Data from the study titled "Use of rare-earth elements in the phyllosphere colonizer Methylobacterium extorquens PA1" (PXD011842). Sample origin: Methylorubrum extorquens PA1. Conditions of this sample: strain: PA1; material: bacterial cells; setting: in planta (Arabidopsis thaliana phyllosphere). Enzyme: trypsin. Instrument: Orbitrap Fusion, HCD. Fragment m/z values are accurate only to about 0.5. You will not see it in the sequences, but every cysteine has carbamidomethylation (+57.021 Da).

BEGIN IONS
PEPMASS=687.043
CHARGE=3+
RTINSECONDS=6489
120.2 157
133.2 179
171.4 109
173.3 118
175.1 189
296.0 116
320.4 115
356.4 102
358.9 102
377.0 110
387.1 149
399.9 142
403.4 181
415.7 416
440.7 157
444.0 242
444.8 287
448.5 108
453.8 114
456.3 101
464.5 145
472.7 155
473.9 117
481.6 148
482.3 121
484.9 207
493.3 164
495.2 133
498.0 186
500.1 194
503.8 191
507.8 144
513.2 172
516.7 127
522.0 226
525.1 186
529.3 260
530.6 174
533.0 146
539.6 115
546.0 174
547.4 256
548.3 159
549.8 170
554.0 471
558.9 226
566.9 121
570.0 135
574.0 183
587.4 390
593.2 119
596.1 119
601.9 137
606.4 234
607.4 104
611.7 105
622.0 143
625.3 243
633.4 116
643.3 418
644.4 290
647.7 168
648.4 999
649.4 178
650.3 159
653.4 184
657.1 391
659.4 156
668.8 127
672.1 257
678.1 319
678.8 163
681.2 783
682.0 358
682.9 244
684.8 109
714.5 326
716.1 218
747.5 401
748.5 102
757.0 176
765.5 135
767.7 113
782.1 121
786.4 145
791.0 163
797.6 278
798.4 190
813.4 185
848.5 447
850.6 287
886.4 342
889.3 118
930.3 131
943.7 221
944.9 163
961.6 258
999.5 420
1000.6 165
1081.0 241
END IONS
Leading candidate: LPEGTTATDLVLTVTQMLR - very high
Theoretical neutral mass: 2058.1031 Da | Explained intensity: 29% | Measured neutral mass: 2058.107 Da | Order taken from the database: L1-D9, Q16-L18
Assigned peaks: 175.1 -> y_1 | 444.0 -> b_9++ | 547.4 -> y_4 | 587.4 -> y_10++ | 606.4 -> b_12++ | 648.4 -> y_5 | 649.4 -> y_5 13C | 657.1 -> b_13++ | 681.2 -> precursor-H2O+++ | 747.5 -> y_6 | 748.5 -> y_6 13C | 757.0 -> b_15++ | 848.5 -> y_7 | 886.4 -> b_17++ or b_9 | 961.6 -> y_8 | 999.5 -> b_10 | 1000.6 -> b_10 13C